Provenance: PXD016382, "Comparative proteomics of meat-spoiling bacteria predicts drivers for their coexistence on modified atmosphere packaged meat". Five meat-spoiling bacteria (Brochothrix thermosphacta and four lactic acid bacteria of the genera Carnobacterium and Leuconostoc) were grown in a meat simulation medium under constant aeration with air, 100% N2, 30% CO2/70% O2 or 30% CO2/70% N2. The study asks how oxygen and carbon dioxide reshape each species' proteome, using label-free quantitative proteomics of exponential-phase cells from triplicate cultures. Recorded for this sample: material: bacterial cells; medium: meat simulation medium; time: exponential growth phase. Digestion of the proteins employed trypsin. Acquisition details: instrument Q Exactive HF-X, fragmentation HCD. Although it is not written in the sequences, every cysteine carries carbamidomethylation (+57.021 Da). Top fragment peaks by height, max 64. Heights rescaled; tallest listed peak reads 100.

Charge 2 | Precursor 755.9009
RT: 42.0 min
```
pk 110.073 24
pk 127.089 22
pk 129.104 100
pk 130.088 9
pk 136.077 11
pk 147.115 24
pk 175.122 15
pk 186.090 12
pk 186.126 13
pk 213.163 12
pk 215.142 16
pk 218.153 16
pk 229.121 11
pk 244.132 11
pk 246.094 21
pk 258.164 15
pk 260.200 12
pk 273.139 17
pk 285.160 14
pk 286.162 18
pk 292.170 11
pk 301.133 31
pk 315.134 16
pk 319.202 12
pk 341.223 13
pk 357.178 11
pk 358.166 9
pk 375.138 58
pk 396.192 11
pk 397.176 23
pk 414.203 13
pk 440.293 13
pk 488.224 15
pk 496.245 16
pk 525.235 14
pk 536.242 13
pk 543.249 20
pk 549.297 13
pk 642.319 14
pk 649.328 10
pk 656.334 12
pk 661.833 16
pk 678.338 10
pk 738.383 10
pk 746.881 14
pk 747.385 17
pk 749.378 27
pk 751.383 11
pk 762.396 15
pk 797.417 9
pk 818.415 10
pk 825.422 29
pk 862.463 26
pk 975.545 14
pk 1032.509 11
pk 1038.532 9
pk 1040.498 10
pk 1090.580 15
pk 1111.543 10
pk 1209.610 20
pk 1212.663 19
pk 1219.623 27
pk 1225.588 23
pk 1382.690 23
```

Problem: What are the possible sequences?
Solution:
- KYEDLLAETETAK: 90%

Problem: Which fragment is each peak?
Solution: 147.115: y1, 218.153: y2, 319.202: y3, 549.297: y5, 678.338: y6, 749.378: y7, 862.463: y8, 975.545: y9, 1090.580: y10, 1219.623: y11, 1382.690: y12, 292.170: b2, 536.242: b4, 649.328: b5, 129.104: y1-H2O, 130.088: y1-NH3, 747.385: parent-NH3(2+), 358.166: EDL internal, 136.077: imm. Y
Probably co-isolated: VWNADQGYESTLK (2+), giving 260.200: y2, 797.417: y7, 1040.498: y9, 1111.543: y10, 1225.588: y11